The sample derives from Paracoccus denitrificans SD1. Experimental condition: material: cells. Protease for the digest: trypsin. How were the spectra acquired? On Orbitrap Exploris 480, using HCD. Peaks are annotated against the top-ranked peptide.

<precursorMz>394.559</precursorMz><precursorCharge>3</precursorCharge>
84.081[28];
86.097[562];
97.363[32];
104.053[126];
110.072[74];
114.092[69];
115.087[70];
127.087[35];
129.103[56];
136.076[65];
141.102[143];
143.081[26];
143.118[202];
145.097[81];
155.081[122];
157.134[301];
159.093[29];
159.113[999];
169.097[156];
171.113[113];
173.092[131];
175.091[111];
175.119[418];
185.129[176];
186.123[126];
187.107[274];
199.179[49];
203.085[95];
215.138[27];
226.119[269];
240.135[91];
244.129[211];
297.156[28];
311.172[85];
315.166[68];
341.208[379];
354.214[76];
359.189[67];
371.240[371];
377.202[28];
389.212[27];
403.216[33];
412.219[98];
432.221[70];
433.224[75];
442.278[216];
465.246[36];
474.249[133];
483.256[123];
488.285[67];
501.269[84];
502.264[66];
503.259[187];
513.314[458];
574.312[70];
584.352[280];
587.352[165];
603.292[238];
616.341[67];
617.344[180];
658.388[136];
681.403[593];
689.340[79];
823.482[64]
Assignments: 175.119: y1 +R, 371.240: y3 +PV, 186.123: y3^2+, 442.278: y4 +A, 513.314: y5 +A, 584.352: y6 +A, 681.403: y7 +P, 341.208: y7^2+, 823.482: y9 +AA, 187.107: b2 +SV, 359.189: b4 +AT, 501.269: b6 +AA, 354.214: y3-NH3, 169.097: b2-H2O, 240.135: b3-H2O, 412.219: b5-H2O, 483.256: b6-H2O, 159.113: a2, 115.087: internal AA-CO, 143.081: internal AA, 143.118: internal VA-CO, 145.097: internal AT-CO, 155.081: internal AT-H2O, 171.113: internal VA, 173.092: internal AT, 226.119: internal ATA-H2O, 244.129: internal ATA, 311.172: internal AAPA, 315.166: internal ATAA
What it could be:
  SVATAAPAAAPVR 99%
Modifications: none | Molecular formula: C51H88N16O16 | Explained intensity: 63% | Cleavages seen: 8 of 12 | Source protein: Small ribosomal subunit protein uS9 (rpsI, A1B6B0) | Location: 13-25 | Protein's organism: Paracoccus denitrificans | Precursor neutral mass: 1180.655 Da